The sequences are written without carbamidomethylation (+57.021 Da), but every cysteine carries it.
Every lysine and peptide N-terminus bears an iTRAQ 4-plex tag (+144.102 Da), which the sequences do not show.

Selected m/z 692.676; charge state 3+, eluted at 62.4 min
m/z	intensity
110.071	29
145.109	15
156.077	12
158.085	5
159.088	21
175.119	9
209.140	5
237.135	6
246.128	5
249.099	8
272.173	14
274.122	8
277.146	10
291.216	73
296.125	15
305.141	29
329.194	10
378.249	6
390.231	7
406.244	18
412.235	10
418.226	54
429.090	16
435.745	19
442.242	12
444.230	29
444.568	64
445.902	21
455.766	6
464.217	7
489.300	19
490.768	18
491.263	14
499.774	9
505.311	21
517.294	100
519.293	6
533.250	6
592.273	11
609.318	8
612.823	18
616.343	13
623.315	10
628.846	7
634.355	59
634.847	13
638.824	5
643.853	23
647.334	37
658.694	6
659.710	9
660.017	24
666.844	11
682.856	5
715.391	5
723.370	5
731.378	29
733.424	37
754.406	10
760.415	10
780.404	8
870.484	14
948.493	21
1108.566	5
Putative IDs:
- CLVPAS(+79.97)PEQHVEVDK (prob. 99%)
Mods: phosphorylation on S6
Elemental formula: C81[13C]6H143N22[15N]2O30PS
Share of listed intensity explained: 62%
Taxon: Homo sapiens
Precursor neutral mass: 2075.006 Da
Order not fixed by the main ion series: P4-S6, P7-E8
Peaks accounted for: y1+ at 291.216, y2+ at 406.244, y3+ at 505.311, y4+ at 634.355, y5+ at 733.424, y6+ at 870.484, y6++ at 435.745, y7++ at 499.774, y9++ at 612.823, b1+ at 305.141, b2+ at 418.226, b3+ at 517.294, y4-H2O+ at 616.343, y7-H2O++ at 490.768, y7-NH3++ at 491.263, y10-H3PO4++ at 647.334, y11-H3PO4++ at 682.856, y12-H3PO4++ at 731.378, b6-H3PO4+ at 754.406, b9-H3PO4+ at 1108.566, b10-H3PO4++ at 623.315, a1+ at 277.146, a2+ at 390.231, a3+ at 489.300, precursor-H3PO4+++ at 660.017, internal-HV-CO at 209.140, internal-HV at 237.135, immonium H at 110.071, tag ion at 145.109

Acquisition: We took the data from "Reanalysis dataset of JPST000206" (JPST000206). The specimen is from Homo sapiens. The sample: strain: HCT116; material: cells; extract: IMAC phosphopeptide enrichment; itraq mix: metastatic clone (116, 117) and non-metastatic parent clone (114, 115). The proteins had been digested by trypsin. Data were collected on LTQ Orbitrap Velos.